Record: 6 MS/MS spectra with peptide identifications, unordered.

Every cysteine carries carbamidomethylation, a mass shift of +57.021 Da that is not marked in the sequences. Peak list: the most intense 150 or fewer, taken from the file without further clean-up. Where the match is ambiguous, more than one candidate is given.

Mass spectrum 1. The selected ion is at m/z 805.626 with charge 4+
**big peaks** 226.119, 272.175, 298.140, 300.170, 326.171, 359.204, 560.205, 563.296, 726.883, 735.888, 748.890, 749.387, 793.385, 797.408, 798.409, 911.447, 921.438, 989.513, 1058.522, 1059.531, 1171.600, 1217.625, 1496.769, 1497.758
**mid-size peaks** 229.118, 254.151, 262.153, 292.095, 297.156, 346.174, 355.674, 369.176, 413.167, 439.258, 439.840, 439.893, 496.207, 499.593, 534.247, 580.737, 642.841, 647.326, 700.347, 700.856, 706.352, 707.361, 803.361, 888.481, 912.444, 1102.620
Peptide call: LWPAEDM(ox)PFTESGM(ox)VPDILFNPHGFPSR
Chance of being right: 0.90
Bonds covered: 12 of 27
Assignments: internal DI 229.12, y2 262.15, a2 272.18, internal SGM(ox) 292.10, internal PAE 298.14, b2 300.17, internal PDI 326.17, y3 359.20, internal PAED 413.17, internal PDIL 439.26, y13^3 499.59, internal PAEDM(ox) 560.21, y5 563.30, y11^2 642.84, y6 700.35, y19^3 706.35, y13^2 748.89, y13^2 iso1 749.39, y7 797.41, y7 iso1 798.41, y8 911.45, y8 iso1 912.44, y9 1058.52, y9 iso1 1059.53, y10 1171.60, y13 1496.77

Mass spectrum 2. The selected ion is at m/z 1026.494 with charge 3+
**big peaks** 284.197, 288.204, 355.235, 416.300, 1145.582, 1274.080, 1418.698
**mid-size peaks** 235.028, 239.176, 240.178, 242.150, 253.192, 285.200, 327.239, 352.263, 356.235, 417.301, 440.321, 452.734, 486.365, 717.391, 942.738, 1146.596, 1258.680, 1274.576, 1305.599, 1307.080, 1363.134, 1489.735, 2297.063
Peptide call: GLLALGDYM(ox)NVQCHACIGGTNVGEDIRK
Chance of being right: 0.90
Bonds covered: 10 of 27
Assignments: internal ALG 242.15, b3 284.20, b3 iso1 285.20, a4 327.24, b4 355.24, b4 iso1 356.24, y3 416.30, y3 iso1 417.30, y6 717.39, y11 1145.58, y12 1258.68, b24^2 1274.08, b24^2 iso1 1274.58, y23^2 1305.60, y13 1418.70, y14 1489.74

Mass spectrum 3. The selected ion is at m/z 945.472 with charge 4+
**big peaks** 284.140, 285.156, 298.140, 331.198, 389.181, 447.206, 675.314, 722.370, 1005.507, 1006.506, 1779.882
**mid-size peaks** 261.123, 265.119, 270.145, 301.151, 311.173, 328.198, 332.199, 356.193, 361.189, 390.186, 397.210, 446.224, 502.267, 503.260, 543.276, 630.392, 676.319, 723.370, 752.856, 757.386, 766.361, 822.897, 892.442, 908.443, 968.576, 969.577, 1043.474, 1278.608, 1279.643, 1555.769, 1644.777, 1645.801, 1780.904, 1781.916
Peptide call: LGNAPAEVDEEGKDINPHIPQYISSVPWYIDPSK
Chance of being right: 0.90
Bonds covered: 9 of 33
Assignments: internal PW 284.14, b3 285.16, internal PAE 298.14, internal GKD 301.15, a4 328.20, y3 331.20, y3 iso1 332.20, b4 356.19, internal PQY 389.18, internal PQY iso1 390.19, internal PAEV 397.21, y4 446.22, internal PWY 447.21, internal IPQY 502.27, y8^2 503.26, internal PWYID 675.31, internal PWYID iso1 676.32, y6 722.37, y6 iso1 723.37, b25^3 892.44, y7 908.44, y8 1005.51, y8 iso1 1006.51, y15 1779.88

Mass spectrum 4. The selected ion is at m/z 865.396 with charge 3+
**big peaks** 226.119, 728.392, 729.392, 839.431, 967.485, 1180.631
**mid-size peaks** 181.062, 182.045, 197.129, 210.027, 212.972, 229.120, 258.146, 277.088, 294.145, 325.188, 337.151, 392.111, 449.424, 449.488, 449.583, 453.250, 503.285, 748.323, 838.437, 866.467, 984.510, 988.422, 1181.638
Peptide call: DM(ox)EKLDEM(ox)EFNPVQQPQLNEK
Chance of being right: 0.90
Bonds covered: 6 of 20
Assignments: internal PV 197.13, internal QP 226.12, internal LD 229.12, y2-H2O 258.15, internal M(ox)E 277.09, internal PVQ 325.19, b3 392.11, y4 503.29, y6 728.39, y6 iso1 729.39, b6 748.32, y7-H2O 838.44, y7-NH3 839.43, y8-NH3 967.49, y8 984.51, y10 1180.63, y10 iso1 1181.64

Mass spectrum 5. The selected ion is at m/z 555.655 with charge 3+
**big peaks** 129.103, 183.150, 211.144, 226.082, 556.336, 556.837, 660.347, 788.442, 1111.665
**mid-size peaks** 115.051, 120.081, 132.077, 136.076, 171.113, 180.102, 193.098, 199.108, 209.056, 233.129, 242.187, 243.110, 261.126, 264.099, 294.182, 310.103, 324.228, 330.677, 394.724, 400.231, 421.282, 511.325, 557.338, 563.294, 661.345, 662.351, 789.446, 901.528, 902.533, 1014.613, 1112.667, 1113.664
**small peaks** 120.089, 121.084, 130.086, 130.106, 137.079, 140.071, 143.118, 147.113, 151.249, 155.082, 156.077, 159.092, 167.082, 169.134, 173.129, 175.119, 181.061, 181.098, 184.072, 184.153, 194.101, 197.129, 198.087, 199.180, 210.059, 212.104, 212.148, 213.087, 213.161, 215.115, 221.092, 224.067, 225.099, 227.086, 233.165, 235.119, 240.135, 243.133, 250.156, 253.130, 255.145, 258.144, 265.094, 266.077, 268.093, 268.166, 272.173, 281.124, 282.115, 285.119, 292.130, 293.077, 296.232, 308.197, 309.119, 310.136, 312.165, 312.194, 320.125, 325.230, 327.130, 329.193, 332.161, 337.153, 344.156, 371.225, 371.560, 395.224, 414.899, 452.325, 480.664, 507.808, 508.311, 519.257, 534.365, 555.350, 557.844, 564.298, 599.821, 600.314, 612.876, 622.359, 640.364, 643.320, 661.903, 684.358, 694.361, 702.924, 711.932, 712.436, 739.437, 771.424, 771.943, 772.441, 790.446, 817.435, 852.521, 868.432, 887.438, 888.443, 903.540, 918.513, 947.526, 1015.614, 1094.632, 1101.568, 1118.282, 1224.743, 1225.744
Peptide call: NQTPLPLIKPYAGPR
Chance of being right: 0.99
Bonds covered: 13 of 14
Assignments: immonium Y 136.08, immonium Y iso1 137.08, internal GP 155.08, internal TP-CO 171.11, y1 175.12, internal TP-H2O 181.10, internal PL-CO 183.15, internal PL-CO iso1 184.15, internal TP 199.11, internal PL 211.14, internal PL iso1 212.15, a2 215.12, b2-H2O 225.10, b2-NH3 226.08, b2-NH3 iso1 227.09, internal PY-CO 233.13, internal IK 242.19, b2 243.11, y2-NH3 255.15, internal PY 261.13, y2 272.17, internal YAG 292.13, internal TPL-H2O 294.18, internal PLP 308.20, y3-NH3 312.17, internal TPL 312.19, internal LPL 324.23, internal LPL iso1 325.23, b3-NH3 327.13, y3 329.19, y6^2 330.68, internal PYA 332.16, b3 344.16, y7^2 394.72, y7^2 iso1 395.22, y4 400.23, internal PLPL 421.28, internal PLIK 452.33, y9^2 507.81, y9^2 iso1 508.31, internal PLPLI 534.37, y5 563.29, y5 iso1 564.30, y11^2 612.88, y6-NH3 643.32, y6 660.35, y6 iso1 661.35, y6 iso2 662.35, y13-H2O^2 702.92, y13^2 711.93, internal PLIKPY 712.44, y7-NH3 771.42, y7 788.44, y7 iso1 789.45, y7 iso2 790.45, y8 901.53, y8 iso1 902.53, y8 iso2 903.54, y9 1014.61, y9 iso1 1015.61, y10-NH3 1094.63, y10 1111.67, y10 iso1 1112.67, y10 iso2 1113.66, y11 1224.74, y11 iso1 1225.74

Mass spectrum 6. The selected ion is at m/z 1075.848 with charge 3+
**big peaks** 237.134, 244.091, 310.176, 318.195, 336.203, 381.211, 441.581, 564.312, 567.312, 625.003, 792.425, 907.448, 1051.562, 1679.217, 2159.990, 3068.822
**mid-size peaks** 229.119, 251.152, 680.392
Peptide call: HVVLDEVDQM(ox)LDM(ox)GFADQVEEILSVAYK
Chance of being right: 0.90
Bonds covered: 10 of 27
Assignments: internal LD 229.12, b2 237.13, internal DQ 244.09, y2 310.18, b3-H2O 318.20, b3 336.20, y3 381.21, b5 564.31, y5 567.31, y6 680.39, b7 792.43, b8 907.45, y9 1051.56

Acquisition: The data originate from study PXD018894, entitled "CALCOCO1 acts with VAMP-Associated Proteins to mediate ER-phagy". The sample was prepared from Homo sapiens. Experimental condition: strain: Flp-In T-REx HEK293; material: cell lysate; genotype: stable expression of EGFP-CALCOCO1; treatment: bait: EGFP-CALCOCO1; extract: GFP immunoprecipitate. Protease for the digest: trypsin. Instrument: Q Exactive; fragmentation: HCD.